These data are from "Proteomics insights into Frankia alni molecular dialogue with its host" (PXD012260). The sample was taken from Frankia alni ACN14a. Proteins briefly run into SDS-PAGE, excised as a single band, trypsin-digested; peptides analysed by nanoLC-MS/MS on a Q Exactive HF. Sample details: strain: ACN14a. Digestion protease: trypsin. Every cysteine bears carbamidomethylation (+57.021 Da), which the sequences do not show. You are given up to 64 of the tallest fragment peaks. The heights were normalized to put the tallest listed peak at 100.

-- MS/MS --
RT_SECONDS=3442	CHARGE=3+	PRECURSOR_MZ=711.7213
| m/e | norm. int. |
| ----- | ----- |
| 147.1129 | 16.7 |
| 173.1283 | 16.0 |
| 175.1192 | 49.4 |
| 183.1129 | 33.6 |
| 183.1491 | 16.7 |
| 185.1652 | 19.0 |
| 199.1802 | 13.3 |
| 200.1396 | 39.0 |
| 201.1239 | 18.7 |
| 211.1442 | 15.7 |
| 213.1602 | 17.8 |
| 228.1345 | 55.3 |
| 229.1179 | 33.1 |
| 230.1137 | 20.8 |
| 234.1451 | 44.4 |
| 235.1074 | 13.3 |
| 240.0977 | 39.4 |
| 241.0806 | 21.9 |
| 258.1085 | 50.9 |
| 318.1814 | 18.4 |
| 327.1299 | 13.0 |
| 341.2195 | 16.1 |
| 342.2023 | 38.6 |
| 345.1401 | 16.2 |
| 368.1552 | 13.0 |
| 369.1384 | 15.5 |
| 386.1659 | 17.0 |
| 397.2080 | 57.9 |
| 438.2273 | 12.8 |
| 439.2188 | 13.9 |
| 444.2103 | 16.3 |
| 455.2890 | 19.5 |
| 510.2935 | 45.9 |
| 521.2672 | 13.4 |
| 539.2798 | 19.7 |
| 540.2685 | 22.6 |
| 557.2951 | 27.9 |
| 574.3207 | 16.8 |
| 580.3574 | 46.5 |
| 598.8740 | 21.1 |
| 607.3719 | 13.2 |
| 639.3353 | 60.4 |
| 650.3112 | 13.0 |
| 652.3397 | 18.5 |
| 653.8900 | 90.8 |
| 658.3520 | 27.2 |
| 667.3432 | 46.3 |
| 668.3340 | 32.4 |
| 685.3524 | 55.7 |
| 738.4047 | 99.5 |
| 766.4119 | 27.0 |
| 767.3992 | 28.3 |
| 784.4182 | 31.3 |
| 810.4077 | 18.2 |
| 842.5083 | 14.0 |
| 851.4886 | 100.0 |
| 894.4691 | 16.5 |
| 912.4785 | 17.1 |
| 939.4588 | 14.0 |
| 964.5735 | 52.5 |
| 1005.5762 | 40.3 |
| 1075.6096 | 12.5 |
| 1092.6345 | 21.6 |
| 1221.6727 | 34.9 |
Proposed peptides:
1) QVIDTQVQEQLIVELYSK: 0.99
Modified residues: none
Elemental formula: C95H157N23O32
Error: +2.6 ppm
Intensity explained: 68%
Bond coverage: 15 of 17
Neutral mass: 2132.142 Da
Stretches of unproven order: Q1-V2, D4-T5
Labelled peaks:
ion	m/z
y7+	851.4886
y6+	738.4047
y5+	639.3353
y3+	397.2080
b6+	685.3524
b2+	228.1345
y8+	964.5735
internal QE	258.1085
b6-H2O+	667.3432
y4+	510.2935
y2+	234.1451
internal QE-H2O	240.0977
a2+	200.1396
internal IVE	342.2023
y10+	1221.6727
internal ID	229.1179
b7+	784.4182
b7-NH3+	767.3992
b5+	557.2951
b7-H2O+	766.4119
b5-NH3+	540.2685
y9+	1092.6345
internal TQ	230.1137
b5-H2O+	539.2798
internal LIVE	455.2890
internal VI-CO	185.1652
internal ID-CO	201.1239
internal VI	213.1602
b8+	912.4785
internal QEQ	386.1659
y1+	147.1129
b8-H2O+	894.4691
internal DTQV	444.2103
internal DTQ	345.1401
b3+	341.2195
b4-NH3+	439.2188
internal QEQ-H2O	368.1552
internal DTQ-H2O	327.1299
y9-NH3+	1075.6096